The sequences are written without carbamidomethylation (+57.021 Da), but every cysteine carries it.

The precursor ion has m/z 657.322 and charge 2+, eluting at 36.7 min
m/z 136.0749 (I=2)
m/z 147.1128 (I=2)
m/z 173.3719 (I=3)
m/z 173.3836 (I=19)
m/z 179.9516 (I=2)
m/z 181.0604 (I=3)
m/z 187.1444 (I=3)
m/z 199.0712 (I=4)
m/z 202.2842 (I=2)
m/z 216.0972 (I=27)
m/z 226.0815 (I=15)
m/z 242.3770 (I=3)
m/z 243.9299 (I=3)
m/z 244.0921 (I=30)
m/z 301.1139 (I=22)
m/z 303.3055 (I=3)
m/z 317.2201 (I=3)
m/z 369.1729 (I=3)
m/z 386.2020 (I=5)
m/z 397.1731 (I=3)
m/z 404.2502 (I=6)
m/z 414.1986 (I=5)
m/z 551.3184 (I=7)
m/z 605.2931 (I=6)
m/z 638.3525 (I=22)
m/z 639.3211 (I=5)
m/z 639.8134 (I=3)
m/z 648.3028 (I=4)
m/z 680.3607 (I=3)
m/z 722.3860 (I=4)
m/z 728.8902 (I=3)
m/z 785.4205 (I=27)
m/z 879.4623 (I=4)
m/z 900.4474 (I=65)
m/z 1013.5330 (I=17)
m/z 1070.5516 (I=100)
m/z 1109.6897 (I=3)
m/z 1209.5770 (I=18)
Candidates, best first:
1. NEGLDFSFSGLK [99%]
Mods: none | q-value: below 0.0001 | Protein match: tRNA N6-adenosine threonylcarbamoyltransferase (tsaD, A0A0D8FXS1) | Protein's organism: Ferrimicrobium acidiphilum | Measured neutral mass: 1312.629 Da | Order not shown by the fragments: N1-E2, G10-L11
Annotated peaks:
147.1128	y(1)
216.0972	a(2)
226.0815	b(2)-H2O
244.0921	b(2)
301.1139	b(3)
317.2201	y(3)
386.2020	a(4)
397.1731	b(4)-NH3
404.2502	y(4)
414.1986	b(4)
551.3184	y(5)
638.3525	y(6)
785.4205	y(7)
900.4474	y(8)
1013.5330	y(9)
1070.5516	y(10)

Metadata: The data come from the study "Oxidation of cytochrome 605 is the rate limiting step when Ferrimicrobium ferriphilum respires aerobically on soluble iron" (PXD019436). The biological source of the sample is Ferrimicrobium acidiphilum DSM 19497. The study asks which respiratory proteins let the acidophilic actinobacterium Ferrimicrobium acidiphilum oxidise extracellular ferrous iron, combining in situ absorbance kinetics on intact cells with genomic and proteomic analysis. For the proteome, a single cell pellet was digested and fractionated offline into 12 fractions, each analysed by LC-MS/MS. Sample details: strain: DSM 19497; material: cells. Enzyme: trypsin. Run on Orbitrap Fusion, fragmented with HCD.